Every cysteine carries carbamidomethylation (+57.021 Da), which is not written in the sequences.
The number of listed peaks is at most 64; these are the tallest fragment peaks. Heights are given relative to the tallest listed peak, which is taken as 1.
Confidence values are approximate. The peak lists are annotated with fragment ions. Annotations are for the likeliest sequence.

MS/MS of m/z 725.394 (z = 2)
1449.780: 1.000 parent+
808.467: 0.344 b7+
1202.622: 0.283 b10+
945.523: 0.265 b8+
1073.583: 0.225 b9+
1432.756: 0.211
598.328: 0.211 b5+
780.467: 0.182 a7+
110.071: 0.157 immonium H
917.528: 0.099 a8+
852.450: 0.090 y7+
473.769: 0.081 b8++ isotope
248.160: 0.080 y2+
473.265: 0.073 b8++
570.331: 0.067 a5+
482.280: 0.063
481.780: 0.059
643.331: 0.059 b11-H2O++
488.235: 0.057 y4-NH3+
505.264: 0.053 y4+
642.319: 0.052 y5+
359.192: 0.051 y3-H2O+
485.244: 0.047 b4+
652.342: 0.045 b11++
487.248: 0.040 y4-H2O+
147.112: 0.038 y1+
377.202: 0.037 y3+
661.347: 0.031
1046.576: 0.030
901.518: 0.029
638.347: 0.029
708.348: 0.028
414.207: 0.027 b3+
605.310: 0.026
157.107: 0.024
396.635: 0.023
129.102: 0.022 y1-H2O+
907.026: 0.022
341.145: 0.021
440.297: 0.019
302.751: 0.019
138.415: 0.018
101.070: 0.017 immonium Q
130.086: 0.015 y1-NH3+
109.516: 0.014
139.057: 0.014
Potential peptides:
- RQEALPLHQETK	99%
Modified residues: none | Share of listed intensity explained: 85% | Bonds covered: 8 of 11 | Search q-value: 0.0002 | Observed mass: 1448.773 Da

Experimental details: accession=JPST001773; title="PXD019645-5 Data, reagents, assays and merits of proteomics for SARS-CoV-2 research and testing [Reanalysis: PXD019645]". The protease used was trypsin. The mass spectrometer was Orbitrap Fusion Lumos.